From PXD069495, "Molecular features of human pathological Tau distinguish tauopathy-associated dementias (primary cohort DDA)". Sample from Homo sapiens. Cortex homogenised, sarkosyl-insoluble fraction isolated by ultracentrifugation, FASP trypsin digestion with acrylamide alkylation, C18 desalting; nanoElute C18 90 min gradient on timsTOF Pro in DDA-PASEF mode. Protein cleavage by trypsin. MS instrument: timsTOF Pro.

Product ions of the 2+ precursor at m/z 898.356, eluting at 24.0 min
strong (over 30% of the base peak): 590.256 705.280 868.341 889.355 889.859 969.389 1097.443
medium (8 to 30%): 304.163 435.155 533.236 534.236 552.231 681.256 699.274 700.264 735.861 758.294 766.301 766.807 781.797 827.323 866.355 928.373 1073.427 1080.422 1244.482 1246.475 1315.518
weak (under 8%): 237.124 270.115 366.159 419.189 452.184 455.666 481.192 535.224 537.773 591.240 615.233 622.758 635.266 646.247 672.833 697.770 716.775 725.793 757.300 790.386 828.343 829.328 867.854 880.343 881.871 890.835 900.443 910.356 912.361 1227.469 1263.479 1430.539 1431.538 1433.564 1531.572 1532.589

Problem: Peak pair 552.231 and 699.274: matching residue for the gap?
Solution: The distance between the peaks is 147.043, which fits the residue mass of methionine (M) with oxidation, 147.035.

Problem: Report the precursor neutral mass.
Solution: The value is 1794.697 Da, the product of (m/z − 1.00728) and 2.

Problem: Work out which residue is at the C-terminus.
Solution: Arginine, R.

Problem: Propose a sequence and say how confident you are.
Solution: TYTDAM[Oxidation]QTYN[Deamidated]GNDER [strong]

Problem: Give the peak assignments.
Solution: {"a2+": 237.124, "y2+": 304.163, "b3+": 366.159, "y3+": 419.189, "int. TDAM[Oxidation]": 435.155, "b4+": 481.192, "y4+": 533.236, "b5+": 552.231, "y5+": 590.256, "y10++": 622.758, "b6-CH4SO+": 635.266, "b6-H2O+": 681.256, "b6+": 699.274, "y6+": 705.280, "y13-H2O++": 757.300, "y13++": 766.301, "y13++ isotope": 766.807, "b7+": 827.323, "prec-CH4SO++": 866.355, "y7+": 868.341, "prec-H2O++": 889.355, "prec-NH3++": 889.859, "b8-H2O+": 910.356, "b8+": 928.373, "y8+": 969.389, "b9-H2O+": 1073.427, "y9-NH3+": 1080.422, "y9+": 1097.443, "y10-NH3+": 1227.469, "y10+": 1244.482, "b11-NH3+": 1246.475, "b11+": 1263.479, "y11+": 1315.518, "y12+": 1430.539, "y12+ isotope": 1431.538, "y13+": 1531.572}